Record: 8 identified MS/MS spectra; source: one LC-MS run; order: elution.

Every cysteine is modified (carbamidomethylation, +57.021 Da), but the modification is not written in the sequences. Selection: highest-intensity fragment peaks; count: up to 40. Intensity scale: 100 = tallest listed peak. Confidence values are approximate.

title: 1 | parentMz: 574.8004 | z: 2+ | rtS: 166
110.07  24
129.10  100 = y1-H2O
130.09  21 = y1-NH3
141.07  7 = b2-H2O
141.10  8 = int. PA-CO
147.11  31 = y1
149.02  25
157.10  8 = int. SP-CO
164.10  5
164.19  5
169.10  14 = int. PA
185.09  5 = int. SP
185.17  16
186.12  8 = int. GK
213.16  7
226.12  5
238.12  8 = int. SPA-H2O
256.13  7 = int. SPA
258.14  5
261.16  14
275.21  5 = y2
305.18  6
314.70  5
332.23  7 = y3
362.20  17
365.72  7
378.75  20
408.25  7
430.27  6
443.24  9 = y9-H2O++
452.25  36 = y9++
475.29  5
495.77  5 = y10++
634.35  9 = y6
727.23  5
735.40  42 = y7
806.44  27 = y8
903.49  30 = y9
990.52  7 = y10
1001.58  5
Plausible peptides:
#1 ASSPATSSQGKK 99%

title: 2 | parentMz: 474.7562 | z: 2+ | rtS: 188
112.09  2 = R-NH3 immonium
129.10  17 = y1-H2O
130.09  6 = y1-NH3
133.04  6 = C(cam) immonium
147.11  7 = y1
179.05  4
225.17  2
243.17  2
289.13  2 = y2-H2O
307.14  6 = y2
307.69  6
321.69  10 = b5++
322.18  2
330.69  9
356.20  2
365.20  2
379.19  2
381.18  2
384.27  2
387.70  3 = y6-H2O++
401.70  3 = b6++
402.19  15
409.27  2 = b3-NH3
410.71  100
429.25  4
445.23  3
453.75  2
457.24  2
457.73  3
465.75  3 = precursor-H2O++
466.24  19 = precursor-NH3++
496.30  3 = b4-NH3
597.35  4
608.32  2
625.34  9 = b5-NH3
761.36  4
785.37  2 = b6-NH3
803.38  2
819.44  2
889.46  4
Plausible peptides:
#1 RLRSECK 90%

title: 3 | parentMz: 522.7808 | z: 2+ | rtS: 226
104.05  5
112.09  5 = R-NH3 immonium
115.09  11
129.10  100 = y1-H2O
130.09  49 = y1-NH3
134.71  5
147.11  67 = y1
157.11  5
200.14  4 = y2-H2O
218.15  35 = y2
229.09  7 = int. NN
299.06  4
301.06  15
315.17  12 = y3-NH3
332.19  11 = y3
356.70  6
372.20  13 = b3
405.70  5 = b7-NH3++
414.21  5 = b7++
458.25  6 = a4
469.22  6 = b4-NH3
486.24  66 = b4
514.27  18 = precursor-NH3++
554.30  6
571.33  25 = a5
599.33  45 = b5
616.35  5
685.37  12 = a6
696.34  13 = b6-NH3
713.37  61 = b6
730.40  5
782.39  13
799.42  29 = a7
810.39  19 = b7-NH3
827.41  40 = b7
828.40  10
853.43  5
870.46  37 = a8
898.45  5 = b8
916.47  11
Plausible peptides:
#1 RTNNLNNAK 99%

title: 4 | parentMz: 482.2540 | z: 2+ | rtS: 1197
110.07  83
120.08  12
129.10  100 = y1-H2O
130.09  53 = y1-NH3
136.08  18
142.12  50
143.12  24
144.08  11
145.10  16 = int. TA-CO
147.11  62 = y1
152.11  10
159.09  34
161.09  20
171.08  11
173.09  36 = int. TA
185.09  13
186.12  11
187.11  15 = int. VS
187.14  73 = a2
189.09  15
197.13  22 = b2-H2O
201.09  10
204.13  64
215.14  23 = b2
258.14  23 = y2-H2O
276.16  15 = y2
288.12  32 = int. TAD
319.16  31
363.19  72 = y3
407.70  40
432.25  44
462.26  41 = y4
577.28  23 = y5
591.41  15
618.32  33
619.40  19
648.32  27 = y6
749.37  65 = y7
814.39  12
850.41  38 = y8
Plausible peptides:
#1 ITTADVSEK 99%

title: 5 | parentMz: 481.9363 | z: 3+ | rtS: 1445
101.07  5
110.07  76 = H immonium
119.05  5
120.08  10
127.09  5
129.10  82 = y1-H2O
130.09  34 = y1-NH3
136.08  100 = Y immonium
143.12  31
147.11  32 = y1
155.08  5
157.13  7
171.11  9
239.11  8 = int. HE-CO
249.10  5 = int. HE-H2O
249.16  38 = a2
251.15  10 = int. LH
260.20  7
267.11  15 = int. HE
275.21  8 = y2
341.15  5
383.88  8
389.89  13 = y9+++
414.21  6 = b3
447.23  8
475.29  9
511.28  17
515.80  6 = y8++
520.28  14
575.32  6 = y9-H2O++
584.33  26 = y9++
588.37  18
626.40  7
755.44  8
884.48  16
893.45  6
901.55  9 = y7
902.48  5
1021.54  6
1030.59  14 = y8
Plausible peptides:
#1 YLHEEERIVKK 99%

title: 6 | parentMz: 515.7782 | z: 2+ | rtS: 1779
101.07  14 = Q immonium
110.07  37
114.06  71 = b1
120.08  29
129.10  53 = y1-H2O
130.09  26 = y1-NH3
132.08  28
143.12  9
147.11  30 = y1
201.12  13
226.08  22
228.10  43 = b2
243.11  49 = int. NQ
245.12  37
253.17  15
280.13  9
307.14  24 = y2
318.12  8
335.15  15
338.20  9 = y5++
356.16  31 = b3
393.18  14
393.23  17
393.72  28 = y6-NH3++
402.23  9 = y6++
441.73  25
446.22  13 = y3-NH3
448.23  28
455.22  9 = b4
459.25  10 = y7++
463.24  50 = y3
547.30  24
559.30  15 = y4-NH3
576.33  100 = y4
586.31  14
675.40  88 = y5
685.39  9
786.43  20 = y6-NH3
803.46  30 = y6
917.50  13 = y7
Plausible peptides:
#1 [Acetyl]-ANQVIRCK 99%

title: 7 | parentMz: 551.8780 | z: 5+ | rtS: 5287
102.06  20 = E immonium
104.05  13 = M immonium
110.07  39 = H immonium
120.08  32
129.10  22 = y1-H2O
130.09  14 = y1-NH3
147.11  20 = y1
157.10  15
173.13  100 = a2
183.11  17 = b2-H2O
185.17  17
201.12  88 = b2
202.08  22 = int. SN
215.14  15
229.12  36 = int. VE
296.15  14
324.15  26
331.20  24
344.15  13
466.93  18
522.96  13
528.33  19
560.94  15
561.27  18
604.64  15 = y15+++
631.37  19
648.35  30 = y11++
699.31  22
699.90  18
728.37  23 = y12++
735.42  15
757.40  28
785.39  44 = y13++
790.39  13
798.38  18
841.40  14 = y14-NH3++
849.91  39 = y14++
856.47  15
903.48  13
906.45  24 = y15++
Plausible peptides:
#1 SISNSQVEVLENCGHSVVMERPRK 90%
Likely co-fragmented peptide: HWPFMVVNDAGRPK [z=3] - b2 324.15, y5 528.33, b5 699.31, y7 757.40, b6 798.38, y8 856.47

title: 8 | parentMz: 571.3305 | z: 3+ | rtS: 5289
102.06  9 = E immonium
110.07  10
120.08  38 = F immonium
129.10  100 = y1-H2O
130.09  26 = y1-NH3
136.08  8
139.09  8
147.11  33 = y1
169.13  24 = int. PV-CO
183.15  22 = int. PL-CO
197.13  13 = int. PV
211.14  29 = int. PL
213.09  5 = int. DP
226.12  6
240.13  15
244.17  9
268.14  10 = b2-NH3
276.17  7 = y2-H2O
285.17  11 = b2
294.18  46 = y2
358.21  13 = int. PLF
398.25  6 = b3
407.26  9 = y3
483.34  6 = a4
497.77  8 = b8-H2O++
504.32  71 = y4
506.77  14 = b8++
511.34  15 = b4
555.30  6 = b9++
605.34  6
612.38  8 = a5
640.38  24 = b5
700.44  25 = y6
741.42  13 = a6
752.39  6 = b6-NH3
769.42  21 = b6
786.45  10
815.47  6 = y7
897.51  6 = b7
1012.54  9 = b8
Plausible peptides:
#1 QRLLEEKDPVPLFK 99%

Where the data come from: Taxon: Mus musculus. Experimental condition: fraction: SAX fraction pH 11. Digest: trypsin. Fragment ions were generated by HCD.